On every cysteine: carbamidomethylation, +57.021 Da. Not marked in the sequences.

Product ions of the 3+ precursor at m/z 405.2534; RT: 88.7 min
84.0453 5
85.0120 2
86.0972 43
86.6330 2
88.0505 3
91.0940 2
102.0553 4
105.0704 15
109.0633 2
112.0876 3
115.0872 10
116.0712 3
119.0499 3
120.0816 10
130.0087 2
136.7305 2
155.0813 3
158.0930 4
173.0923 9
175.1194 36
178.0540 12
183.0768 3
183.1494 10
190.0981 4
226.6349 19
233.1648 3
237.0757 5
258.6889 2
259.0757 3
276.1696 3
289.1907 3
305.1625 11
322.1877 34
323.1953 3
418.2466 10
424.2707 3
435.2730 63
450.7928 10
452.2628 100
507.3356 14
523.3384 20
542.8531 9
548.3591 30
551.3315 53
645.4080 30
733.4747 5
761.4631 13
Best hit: EALRVPLIFR, 0.99
Chemical formula: C57H96N16O13
Taxon: Homo sapiens
Observed mass: 1212.738 Da
Order not shown by the fragments: R4-V5
What each peak is:
y1 +R: 175.12
y2 +F: 322.19
y3 +I: 435.27
y4 +L: 548.36
y5 +P: 645.41
y7++ +RV: 450.79
y8++ +L: 507.34
y9++ +A: 542.85
y1-NH3: 158.09
y2-NH3: 305.16
y3-NH3: 418.25
b2-H2O: 183.08
b4-H2O: 452.26
b4-H2O++: 226.63
b5-H2O: 551.33
b5-H2O++: 276.17
b7-H2O: 761.46
a1: 102.06
a2: 173.09
imm E-H2O: 84.05
imm L/I: 86.10
imm R-NH3: 112.09
imm F: 120.08

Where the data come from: In terms of species, the sample is from Homo sapiens. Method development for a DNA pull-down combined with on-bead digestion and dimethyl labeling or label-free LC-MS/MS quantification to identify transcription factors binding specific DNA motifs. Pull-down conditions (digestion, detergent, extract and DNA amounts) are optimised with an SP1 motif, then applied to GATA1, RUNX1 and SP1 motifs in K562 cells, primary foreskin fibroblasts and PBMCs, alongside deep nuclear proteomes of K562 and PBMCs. Conditions of this sample: treatment: SP1 motif DNA; method: label-free; reduction/alkylation: DTT and iodoacetamide. enzyme=trypsin. Fragmentation: HCD.